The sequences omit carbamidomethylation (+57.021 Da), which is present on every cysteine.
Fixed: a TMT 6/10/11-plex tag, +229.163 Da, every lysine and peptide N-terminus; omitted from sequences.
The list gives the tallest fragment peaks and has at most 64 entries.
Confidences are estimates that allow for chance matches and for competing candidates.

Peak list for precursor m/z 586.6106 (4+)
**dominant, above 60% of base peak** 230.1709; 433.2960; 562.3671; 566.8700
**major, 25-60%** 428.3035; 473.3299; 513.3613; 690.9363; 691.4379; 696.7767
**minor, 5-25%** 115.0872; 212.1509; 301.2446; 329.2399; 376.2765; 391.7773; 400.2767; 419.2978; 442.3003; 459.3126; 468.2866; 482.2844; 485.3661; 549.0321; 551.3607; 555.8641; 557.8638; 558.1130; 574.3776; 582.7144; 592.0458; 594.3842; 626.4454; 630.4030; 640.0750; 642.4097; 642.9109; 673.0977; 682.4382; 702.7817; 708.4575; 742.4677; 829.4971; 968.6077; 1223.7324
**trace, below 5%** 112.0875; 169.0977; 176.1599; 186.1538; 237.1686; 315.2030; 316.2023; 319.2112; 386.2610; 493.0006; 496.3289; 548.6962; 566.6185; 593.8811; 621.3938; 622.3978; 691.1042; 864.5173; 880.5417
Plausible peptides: {"VAIIRT[+79.9663]PPKSPATPK": "99%"}
Modified residues: phosphorylation on T6 | Formula: C96[13C]12H187N23[15N]3O28P | Monoisotopic mass: 2342.4059 Da | Share of listed intensity explained: 50% | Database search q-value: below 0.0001 | Protein match: Microtubule-associated protein 2 (Map2, P20357) | Species: Mus musculus | Order not fixed by the main ion series: P11-A12
Explained peaks:
112.0875	imm(R-NH3)
169.0977	int(PA)
230.1709	intact tag
237.1686	y2++
301.2446	a1+
329.2399	b1+
376.2765	y1+
391.7773	b5++
400.2767	b2+
433.2960	b6-H3PO4++
473.3299	y2+
482.2844	b6++
485.3661	a3+
513.3613	b3+
574.3776	y3+
593.8811	y7++
626.4454	b4+
642.4097	y8++
642.9109	y8++ M+1
690.9363	y9++
742.4677	y5+
829.4971	y6+

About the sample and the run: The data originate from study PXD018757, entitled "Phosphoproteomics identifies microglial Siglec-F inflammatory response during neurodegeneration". The sample derives from Mus musculus. Recorded for this sample: method: TMT labelled, phosphopeptide enrichment, LC-MS/MS. Protein digestion was performed with trypsin. Fragmentation method: HCD.